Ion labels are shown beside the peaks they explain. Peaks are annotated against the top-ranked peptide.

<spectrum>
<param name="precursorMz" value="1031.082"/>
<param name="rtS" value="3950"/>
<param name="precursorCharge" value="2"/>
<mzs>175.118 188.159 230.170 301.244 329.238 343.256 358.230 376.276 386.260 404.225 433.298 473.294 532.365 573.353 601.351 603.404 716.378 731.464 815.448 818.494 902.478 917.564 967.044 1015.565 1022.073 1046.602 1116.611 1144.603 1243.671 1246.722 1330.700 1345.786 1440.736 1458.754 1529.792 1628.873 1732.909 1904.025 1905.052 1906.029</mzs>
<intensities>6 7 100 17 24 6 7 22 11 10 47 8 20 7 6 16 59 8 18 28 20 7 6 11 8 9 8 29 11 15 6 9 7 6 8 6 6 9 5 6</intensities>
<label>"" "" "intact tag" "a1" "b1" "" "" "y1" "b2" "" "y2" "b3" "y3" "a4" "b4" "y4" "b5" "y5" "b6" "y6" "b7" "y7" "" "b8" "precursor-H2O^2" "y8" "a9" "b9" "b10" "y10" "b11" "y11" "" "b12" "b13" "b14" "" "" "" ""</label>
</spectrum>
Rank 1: (+229.16)-VGSQDVSLEVSQAVGK(+229.16)
Estimated confidence: 99%
Alternative assignments: -
Share of listed intensity explained: 88% | Bond coverage: 15 of 15 | Protein match: Terminal nucleotidyltransferase 4B (Tent4b, Q68ED3) | Location: 543-558 | Organism: Mus musculus | Measured neutral mass: 2060.149 Da | Residues the ladder does not order: none

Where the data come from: The study's record names Homo sapiens and Mus musculus. Recorded for this sample: method: TMT isobaric labelling, high pH reversed-phase fractionation, nanoLC-MS/MS DDA; fraction: fraction 11. Proteolysis was carried out with trypsin. The data were collected using HCD fragmentation.